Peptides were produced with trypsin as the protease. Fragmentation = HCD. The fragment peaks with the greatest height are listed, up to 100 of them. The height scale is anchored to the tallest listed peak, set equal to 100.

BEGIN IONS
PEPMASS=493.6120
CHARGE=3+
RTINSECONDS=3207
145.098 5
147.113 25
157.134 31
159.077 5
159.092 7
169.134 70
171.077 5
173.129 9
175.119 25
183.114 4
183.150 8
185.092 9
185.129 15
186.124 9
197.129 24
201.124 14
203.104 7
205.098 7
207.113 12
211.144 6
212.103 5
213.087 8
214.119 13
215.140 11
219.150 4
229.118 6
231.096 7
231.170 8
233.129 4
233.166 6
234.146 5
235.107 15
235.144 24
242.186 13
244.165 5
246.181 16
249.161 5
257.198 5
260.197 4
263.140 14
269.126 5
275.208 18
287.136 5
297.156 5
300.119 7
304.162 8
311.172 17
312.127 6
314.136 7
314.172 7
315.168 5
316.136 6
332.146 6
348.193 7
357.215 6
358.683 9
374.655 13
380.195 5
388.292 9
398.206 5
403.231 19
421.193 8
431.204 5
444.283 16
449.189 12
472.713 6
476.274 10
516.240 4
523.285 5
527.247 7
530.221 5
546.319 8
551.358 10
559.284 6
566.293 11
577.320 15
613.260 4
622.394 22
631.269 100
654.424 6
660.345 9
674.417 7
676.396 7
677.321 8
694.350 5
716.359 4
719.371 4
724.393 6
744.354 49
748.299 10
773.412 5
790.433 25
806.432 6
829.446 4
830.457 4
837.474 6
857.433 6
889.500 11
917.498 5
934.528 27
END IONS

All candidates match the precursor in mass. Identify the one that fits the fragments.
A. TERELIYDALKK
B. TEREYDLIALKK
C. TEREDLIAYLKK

C - TEREDLIAYLKK. Matched b and y ions per candidate: 6 for A, 5 for B and 11 for C.

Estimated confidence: 99%
Ions assigned:
b_5+ 631.269
b_6+ 744.354
y_1+ 147.113
y_5+ 622.394
y_2+ 275.208
y_4+ 551.358
y_3+ 388.292
b_2-H2O+ 213.087
b_2+ 231.096
a_2+ 203.104
internal IAY 348.193
b_5++ 316.136
b_7+ 857.433
internal ERED 530.221
y_2-H2O+ 257.198
b_5-H2O+ 613.260
b_4+ 516.240
a_7+ isotope 830.457
a_7+ 829.446
a_6+ 716.359